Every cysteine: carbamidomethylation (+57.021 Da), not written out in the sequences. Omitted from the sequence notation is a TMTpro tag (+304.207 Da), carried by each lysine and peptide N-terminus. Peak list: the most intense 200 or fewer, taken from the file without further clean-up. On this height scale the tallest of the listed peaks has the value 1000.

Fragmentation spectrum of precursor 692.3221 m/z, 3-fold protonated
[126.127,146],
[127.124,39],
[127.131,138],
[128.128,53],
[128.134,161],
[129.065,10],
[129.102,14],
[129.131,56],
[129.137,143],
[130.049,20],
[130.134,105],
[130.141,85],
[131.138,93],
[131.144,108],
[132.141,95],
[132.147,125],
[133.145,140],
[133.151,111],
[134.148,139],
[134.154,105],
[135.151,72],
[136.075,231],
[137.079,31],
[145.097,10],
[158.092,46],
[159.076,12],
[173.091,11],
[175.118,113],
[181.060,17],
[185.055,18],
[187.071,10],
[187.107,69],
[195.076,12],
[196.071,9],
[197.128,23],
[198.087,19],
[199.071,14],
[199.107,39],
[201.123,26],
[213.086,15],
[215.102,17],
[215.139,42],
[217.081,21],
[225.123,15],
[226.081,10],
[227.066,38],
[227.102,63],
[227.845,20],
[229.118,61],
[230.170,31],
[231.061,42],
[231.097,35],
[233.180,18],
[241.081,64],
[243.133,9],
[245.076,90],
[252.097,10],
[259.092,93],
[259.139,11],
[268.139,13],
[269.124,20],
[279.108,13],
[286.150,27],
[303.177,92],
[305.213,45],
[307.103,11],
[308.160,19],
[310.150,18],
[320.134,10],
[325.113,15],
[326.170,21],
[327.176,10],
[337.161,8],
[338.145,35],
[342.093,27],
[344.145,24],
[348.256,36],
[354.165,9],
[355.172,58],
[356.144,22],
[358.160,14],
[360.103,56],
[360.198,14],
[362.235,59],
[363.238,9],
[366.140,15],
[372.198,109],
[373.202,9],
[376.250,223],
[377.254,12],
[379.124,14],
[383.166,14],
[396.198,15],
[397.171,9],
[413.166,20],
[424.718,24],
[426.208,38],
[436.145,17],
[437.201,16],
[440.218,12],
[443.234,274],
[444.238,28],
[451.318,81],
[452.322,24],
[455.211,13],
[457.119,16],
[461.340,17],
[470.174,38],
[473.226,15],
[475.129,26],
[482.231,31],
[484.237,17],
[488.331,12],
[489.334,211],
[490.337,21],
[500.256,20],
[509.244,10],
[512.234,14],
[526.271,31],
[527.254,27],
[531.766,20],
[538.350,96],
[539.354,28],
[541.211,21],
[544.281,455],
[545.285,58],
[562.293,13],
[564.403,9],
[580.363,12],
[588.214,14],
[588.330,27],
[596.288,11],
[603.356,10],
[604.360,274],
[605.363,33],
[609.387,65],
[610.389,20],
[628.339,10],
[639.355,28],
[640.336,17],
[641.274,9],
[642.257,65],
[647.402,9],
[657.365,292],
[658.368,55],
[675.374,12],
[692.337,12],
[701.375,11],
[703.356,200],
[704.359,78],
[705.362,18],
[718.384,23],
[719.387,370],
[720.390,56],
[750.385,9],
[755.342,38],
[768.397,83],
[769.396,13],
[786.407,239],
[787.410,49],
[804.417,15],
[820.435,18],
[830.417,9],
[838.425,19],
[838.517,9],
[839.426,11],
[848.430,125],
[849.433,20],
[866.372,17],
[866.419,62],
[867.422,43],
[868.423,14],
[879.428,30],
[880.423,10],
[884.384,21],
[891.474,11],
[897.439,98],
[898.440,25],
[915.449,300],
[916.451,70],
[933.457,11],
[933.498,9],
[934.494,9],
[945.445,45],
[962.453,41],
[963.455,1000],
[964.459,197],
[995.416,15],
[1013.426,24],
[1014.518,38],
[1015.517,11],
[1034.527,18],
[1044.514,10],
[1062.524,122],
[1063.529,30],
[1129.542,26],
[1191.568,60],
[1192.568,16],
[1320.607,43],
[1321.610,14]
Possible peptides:
  ALDDEDVEELTAS(ph)QR [99%]
Mods: phosphorylation on S13 | Elemental formula: C76[13C]7H137N20[15N]2O37P | Theoretical neutral mass: 2073.9428 Da | Error: +0.8 ppm | From protein: DNA replication licensing factor MCM2 (MCM2, P49736) | Protein's organism: Homo sapiens | Cleavage: one end was not made by the enzyme
Ion assignments: reporter = 126.127, reporter = 127.124, reporter = 127.131, reporter = 128.128, reporter = 128.134, reporter = 129.131, reporter = 129.137, reporter = 130.134, reporter = 130.141, reporter = 131.138, reporter = 131.144, reporter = 132.141, reporter = 132.147, reporter = 133.145, reporter = 133.151, reporter = 134.148, reporter = 134.154, reporter = 135.151, internal-TA-CO = 145.097, y1-NH3 = 158.092, internal-TA = 173.091, y1 = 175.118, internal-DV-CO = 187.107, internal-LT-H2O = 197.128, internal-LD-CO = 201.123, internal-DV = 215.102, internal-LT = 215.139, internal-DE-CO = 217.081, internal-EL-H2O = 225.123, internal-DE-H2O = 227.066, internal-LD = 229.118, internal-DD = 231.061, internal-EE-CO = 231.097, internal-EE-H2O = 241.081, internal-EL = 243.133, internal-DE = 245.076, internal-EE = 259.092, y2-NH3 = 286.150, y2 = 303.177, intact tag = 305.213, internal-DDE-H2O = 342.093, internal-LDD = 344.145, a1 = 348.256, internal-VEE = 358.160, internal-DDE = 360.103, y3-H3PO4 = 372.198, y3-H3PO4 iso1 = 373.202, b1 = 376.250, b1 iso1 = 377.254, y4-H3PO4 = 443.234, y4-H3PO4 iso1 = 444.238, a2 = 461.340, y3 = 470.174, internal-EELT = 473.226, internal-DDED = 475.129, b2 = 489.334, b2 iso1 = 490.337, y4 = 541.211, y5-H3PO4 = 544.281, y5-H3PO4 iso1 = 545.285, b3 = 604.360, b3 iso1 = 605.363, y5 = 642.257, y6-H3PO4 = 657.365, y6-H3PO4 iso1 = 658.368, b4-H2O = 701.375, b4 = 719.387, b4 iso1 = 720.390, y6 = 755.342, y7-H3PO4 = 786.407, y7-H3PO4 iso1 = 787.410, a5 = 820.435, b5-H2O = 830.417, b5 = 848.430, b5 iso1 = 849.433, y7-H2O = 866.372, y7 = 884.384, y8-H3PO4 = 915.449, y8-H3PO4 iso1 = 916.451, b6-H2O = 945.445, b6 = 963.455, b6 iso1 = 964.459, y8-H2O = 995.416, y8 = 1013.426, y9-H3PO4 = 1014.518, y9-H3PO4 iso1 = 1015.517, a7 = 1034.527, b7-H2O = 1044.514, b7 = 1062.524, b7 iso1 = 1063.529, y10-H3PO4 = 1129.542, b8 = 1191.568, b8 iso1 = 1192.568, b9 = 1320.607, b9 iso1 = 1321.610

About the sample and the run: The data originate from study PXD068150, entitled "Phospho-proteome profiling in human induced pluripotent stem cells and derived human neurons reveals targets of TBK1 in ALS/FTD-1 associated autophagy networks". The sample was obtained from Homo sapiens. Sample details: method: TMTpro 18-plex, Orbitrap HCD MS2. The peptides result from digestion with trypsin. Fragmentation technique: HCD.